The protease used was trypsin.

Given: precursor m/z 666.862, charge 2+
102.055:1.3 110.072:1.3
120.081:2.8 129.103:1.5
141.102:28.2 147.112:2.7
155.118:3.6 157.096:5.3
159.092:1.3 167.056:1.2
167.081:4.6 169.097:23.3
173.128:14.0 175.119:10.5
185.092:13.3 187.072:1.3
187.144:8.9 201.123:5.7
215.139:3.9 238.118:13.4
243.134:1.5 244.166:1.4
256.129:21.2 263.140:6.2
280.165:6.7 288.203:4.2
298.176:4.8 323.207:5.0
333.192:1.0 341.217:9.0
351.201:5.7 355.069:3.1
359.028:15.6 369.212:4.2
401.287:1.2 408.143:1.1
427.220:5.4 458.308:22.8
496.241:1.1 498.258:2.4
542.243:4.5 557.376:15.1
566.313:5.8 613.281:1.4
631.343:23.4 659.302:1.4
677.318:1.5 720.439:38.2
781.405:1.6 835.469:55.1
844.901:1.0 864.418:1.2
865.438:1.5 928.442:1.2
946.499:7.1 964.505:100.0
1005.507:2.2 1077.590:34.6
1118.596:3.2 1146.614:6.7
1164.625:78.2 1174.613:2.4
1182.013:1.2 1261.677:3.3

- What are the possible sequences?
  1) APSIEDYVGLIR (prob. 0.99)

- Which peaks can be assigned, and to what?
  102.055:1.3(imm E) 110.072:1.3(?)
120.081:2.8(?) 129.103:1.5(internal VG-CO)
141.102:28.2(a2+) 147.112:2.7(?)
155.118:3.6(?) 157.096:5.3(internal VG)
159.092:1.3(?) 167.056:1.2(?)
167.081:4.6(internal PS-H2O) 169.097:23.3(b2+)
173.128:14.0(internal SI-CO) 175.119:10.5(y1+)
185.092:13.3(internal PS) 187.072:1.3(?)
187.144:8.9(?) 201.123:5.7(internal SI)
215.139:3.9(internal IE-CO) 238.118:13.4(b3-H2O+)
243.134:1.5(internal IE) 244.166:1.4(?)
256.129:21.2(b3+) 263.140:6.2(internal YV)
280.165:6.7(internal PSI-H2O) 288.203:4.2(y2+)
298.176:4.8(internal PSI) 323.207:5.0(?)
333.192:1.0(?) 341.217:9.0(a4+)
351.201:5.7(b4-H2O+) 355.069:3.1(?)
359.028:15.6(?) 369.212:4.2(b4+)
401.287:1.2(y3+) 408.143:1.1(internal EDY)
427.220:5.4(internal PSIE) 458.308:22.8(y4+)
496.241:1.1(?) 498.258:2.4(b5+)
542.243:4.5(internal PSIED) 557.376:15.1(y5+)
566.313:5.8(?) 613.281:1.4(b6+)
631.343:23.4(y11++) 659.302:1.4(?)
677.318:1.5(?) 720.439:38.2(y6+)
781.405:1.6(?) 835.469:55.1(y7+)
844.901:1.0(?) 864.418:1.2(?)
865.438:1.5(?) 928.442:1.2(?)
946.499:7.1(y8-H2O+) 964.505:100.0(y8+)
1005.507:2.2(?) 1077.590:34.6(y9+)
1118.596:3.2(?) 1146.614:6.7(y10-H2O+)
1164.625:78.2(y10+) 1174.613:2.4(?)
1182.013:1.2(?) 1261.677:3.3(y11+)

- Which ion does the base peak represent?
  m/z 964.505 corresponds to y8+, i.e. the last 8 residues (EDYVGLIR), charge 1+.

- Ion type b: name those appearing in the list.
  b2, b3, b4, b5 and b6.

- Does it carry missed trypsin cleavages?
  None present.